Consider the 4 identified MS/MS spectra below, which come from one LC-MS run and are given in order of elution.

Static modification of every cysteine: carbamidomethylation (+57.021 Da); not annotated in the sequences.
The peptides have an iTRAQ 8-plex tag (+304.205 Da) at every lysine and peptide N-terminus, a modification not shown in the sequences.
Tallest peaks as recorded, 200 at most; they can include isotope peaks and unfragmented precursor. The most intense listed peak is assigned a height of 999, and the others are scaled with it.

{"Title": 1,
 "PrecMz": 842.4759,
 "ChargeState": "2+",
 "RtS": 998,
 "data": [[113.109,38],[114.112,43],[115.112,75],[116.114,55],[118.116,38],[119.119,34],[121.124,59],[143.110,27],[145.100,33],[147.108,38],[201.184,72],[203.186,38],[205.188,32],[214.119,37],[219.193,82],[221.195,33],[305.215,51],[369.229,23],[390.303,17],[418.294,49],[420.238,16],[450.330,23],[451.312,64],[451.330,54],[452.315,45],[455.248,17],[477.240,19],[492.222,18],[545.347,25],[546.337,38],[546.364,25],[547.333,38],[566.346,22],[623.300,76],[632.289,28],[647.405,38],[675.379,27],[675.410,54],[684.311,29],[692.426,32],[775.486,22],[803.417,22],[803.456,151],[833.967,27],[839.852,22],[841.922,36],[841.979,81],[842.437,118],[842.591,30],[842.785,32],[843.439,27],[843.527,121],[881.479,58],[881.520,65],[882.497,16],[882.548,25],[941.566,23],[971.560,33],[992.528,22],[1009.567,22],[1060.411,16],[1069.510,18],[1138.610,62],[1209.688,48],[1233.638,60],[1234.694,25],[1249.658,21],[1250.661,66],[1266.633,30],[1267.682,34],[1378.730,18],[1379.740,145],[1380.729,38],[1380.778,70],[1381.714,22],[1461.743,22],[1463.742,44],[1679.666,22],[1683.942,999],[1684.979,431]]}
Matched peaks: 113.109 tag reporter, 114.112 tag reporter, 115.112 tag reporter, 116.114 tag reporter, 118.116 tag reporter, 119.119 tag reporter, 305.215 whole tag, 390.303 a1, 418.294 b1, 451.312 y1, 546.364 b2, 566.346 y2, 647.405 a3, 675.410 b3, 803.456 b4, 833.967 prec-17(2+), 881.520 y5, 882.497 b5-18, 971.560 b6, 992.528 y6-17, 1009.567 y6, 1138.610 y7, 1233.638 b8, 1249.658 y8-17
Assignment: LQEQPAFDK
Certainty: confident
Competing matches: none
Formula: C62[13C]14H122N18[15N]2O22; Backbone bonds with an ion: 7 of 8; Order not fixed by the main ion series: P5-A6

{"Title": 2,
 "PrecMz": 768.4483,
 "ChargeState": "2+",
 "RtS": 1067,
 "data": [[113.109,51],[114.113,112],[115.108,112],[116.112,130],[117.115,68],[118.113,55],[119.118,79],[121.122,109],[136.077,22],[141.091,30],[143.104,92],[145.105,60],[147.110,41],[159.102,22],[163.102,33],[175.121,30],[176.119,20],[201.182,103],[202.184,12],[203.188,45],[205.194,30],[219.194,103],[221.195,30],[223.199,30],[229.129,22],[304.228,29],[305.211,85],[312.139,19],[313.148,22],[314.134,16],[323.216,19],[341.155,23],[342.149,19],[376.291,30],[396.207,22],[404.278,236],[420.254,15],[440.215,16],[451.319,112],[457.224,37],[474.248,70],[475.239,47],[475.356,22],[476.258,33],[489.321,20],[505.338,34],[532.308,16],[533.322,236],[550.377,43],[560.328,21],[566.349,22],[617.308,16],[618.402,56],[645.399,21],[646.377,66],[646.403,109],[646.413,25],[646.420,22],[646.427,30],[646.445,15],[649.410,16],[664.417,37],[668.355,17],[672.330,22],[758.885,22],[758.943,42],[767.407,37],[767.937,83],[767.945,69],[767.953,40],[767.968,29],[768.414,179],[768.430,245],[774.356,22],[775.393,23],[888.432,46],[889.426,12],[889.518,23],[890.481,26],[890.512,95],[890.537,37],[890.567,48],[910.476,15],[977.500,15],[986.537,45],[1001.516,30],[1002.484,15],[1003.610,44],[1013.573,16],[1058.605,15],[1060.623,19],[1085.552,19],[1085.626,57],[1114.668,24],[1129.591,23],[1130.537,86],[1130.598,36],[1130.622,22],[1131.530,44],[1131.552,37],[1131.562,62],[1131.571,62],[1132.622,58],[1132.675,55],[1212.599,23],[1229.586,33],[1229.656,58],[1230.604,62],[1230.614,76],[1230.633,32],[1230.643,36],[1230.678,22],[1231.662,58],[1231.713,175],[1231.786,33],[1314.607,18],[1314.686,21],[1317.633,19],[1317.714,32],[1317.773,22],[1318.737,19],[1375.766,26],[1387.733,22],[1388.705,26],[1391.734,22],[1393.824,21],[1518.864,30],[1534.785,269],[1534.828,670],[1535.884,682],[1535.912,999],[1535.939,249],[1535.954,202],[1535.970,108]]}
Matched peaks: 113.109 tag reporter, 114.113 tag reporter, 115.108 tag reporter, 116.112 tag reporter, 117.115 tag reporter, 118.113 tag reporter, 119.118 tag reporter, 121.122 tag reporter, 305.211 whole tag, 376.291 a1, 404.278 b1, 451.319 y1, 505.338 a2, 533.322 b2, 550.377 y2, 618.402 a3, 646.403 b3, 646.413 y3-18, 664.417 y3, 890.537 y5, 986.537 b6, 1003.610 y6, 1085.626 b7, 1535.912 prec
Assignment: VELPENVK
Certainty: probable
Competing matches: none
Formula: C55[13C]14H118N16[15N]2O20; Backbone bonds with an ion: 6 of 7; Order not fixed by the main ion series: P4-E5

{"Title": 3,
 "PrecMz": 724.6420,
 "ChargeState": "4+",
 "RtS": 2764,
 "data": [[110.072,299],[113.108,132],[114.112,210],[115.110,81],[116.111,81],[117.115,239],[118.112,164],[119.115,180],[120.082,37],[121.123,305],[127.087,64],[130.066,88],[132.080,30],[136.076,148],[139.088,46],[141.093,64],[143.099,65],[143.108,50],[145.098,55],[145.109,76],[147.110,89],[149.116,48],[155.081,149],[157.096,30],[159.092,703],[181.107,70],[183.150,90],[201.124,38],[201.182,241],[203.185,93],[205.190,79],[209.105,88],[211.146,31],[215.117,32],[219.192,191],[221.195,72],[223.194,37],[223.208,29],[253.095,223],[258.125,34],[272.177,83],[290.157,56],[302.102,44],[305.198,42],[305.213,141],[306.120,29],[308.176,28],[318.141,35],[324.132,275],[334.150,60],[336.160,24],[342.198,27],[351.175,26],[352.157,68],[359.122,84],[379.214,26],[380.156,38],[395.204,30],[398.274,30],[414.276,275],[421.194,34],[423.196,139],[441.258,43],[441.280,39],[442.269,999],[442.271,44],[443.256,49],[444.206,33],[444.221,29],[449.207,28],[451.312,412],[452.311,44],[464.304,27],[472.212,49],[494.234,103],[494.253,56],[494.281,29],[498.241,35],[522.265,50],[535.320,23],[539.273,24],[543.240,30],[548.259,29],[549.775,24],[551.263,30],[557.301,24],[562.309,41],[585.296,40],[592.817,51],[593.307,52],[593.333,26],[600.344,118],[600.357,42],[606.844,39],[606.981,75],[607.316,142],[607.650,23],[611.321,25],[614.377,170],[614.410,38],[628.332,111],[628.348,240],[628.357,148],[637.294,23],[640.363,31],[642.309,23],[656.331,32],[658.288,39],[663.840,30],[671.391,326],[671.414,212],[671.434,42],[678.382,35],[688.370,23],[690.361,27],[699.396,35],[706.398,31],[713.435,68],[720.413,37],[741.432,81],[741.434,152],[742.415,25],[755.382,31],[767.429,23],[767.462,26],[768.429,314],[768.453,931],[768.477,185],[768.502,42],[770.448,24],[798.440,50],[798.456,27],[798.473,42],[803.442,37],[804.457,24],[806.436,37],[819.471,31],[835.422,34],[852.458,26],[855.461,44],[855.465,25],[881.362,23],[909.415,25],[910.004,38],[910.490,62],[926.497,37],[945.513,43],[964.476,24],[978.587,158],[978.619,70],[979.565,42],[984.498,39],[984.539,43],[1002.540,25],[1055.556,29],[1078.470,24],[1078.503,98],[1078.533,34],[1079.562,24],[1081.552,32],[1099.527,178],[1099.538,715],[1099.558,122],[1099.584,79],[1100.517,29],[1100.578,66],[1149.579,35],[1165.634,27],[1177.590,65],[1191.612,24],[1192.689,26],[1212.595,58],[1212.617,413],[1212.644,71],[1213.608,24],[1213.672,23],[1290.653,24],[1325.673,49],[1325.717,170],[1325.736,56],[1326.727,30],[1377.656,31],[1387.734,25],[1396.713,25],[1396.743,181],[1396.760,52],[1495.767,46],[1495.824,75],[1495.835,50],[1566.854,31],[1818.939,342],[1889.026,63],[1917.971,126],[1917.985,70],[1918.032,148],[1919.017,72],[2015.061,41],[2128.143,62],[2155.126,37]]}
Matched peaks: 110.072 Imm-H, 113.108 tag reporter, 114.112 tag reporter, 115.110 tag reporter, 116.111 tag reporter, 117.115 tag reporter, 118.112 tag reporter, 119.115 tag reporter, 121.123 tag reporter, 127.087 internal PG-28, 136.076 Imm-Y, 155.081 internal PG, 159.092 Imm-W, 181.107 internal AH-28, 209.105 internal AH, 305.213 whole tag, 324.132 internal AHD, 414.276 a1, 423.196 internal VAHD, 441.280 y5(2+), 442.271 b1, 451.312 y1, 452.311 y1+i, 600.357 a2, 606.981 b14(3+), 607.316 b14(3+)+i, 607.650 b14(3+)+2i, 614.377 y2, 628.348 b2, 671.414 y3, 713.435 a3, 741.432 y11-18(2+), 741.434 b3, 742.415 b18(3+), 768.453 y4, 798.456 b4, 852.458 b13(2+), 855.461 b5, 978.587 y6, 984.539 b6, 1055.556 b17-18(2+), 1081.552 b7-18, 1099.538 b7, 1192.689 y8, 1212.644 b8, 1325.717 b9, 1326.727 b9+i, 1396.760 b10, 1495.824 b11, 1566.854 b12, 1818.939 b14, 1918.032 b15, 2015.061 b16, 2128.143 b17, 2155.126 y18
Assignment: HWIGGEDILAVAHDVPIPGYK
Certainty: confident
Competing matches: none
Formula: C121[13C]14H207N33[15N]2O35; Backbone bonds with an ion: 20 of 20; Order not fixed by the main ion series: none

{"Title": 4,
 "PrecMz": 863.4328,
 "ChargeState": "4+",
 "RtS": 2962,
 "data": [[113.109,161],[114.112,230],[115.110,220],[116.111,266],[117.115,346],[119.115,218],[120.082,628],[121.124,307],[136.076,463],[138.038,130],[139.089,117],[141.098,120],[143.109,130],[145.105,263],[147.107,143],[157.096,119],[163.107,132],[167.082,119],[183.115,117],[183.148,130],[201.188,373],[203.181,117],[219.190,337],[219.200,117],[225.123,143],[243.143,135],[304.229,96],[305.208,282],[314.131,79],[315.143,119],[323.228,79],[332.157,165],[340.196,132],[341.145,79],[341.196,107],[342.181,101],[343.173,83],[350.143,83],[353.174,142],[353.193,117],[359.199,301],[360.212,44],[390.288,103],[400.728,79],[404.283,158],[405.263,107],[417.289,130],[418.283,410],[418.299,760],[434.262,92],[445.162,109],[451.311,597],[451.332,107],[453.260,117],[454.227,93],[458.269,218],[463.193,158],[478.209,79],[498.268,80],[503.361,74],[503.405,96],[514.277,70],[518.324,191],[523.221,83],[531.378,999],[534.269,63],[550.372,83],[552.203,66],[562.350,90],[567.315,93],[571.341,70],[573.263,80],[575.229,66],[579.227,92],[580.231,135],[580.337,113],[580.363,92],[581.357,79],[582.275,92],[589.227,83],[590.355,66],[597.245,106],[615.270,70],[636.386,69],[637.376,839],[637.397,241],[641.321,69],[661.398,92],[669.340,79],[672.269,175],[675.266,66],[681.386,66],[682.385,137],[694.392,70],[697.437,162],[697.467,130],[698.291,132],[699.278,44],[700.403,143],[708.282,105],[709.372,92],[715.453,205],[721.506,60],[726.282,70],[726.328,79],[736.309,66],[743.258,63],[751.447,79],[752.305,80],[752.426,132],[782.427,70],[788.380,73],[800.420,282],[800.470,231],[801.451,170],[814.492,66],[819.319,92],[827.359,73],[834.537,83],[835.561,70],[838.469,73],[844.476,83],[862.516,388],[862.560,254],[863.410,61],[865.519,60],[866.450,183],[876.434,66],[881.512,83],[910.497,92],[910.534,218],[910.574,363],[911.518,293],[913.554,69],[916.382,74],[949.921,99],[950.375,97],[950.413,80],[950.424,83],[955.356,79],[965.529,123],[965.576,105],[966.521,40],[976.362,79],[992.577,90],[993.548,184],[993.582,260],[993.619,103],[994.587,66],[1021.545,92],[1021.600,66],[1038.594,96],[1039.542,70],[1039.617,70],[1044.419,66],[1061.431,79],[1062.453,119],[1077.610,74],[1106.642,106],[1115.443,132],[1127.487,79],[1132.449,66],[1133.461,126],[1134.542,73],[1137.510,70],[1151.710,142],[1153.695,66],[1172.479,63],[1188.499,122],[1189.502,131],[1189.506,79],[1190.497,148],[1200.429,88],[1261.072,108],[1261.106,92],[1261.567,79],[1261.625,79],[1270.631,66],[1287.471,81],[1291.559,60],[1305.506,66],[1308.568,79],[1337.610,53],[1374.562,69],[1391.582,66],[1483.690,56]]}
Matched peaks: 113.109 tag reporter, 114.112 tag reporter, 115.110 tag reporter, 116.111 tag reporter, 117.115 tag reporter, 119.115 tag reporter, 136.076 Imm-Y, 305.208 whole tag, 332.157 internal PSF, 400.728 y4(2+), 418.299 b1, 451.311 y1, 531.378 b2, 562.350 y2-18, 580.363 y2, 637.376 y3, 697.467 b4-18, 715.453 b4, 782.427 y4-18, 965.576 a6, 993.582 b6, 994.587 b6+i, 1106.642 b7, 1261.106 b22-17(2+)
Assignment: IIPSFMIQGGDFTHGNGMGGESIYGEK
Certainty: probable
Competing matches: none
Formula: C139[13C]14H236N38[15N]2O46S2; Backbone bonds with an ion: 9 of 26; Order not fixed by the main ion series: P3-S4, F5-M6, Q8-I23

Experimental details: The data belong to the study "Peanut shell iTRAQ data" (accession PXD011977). Species sampled: Arachis hypogaea. Conditions of this sample: run type: fraction series; material: shell; extract: high-pH reversed-phase peptide fraction; itraq channels: mixed treatment conditions. Proteins were cut into peptides with trypsin. MS used: TripleTOF 5600.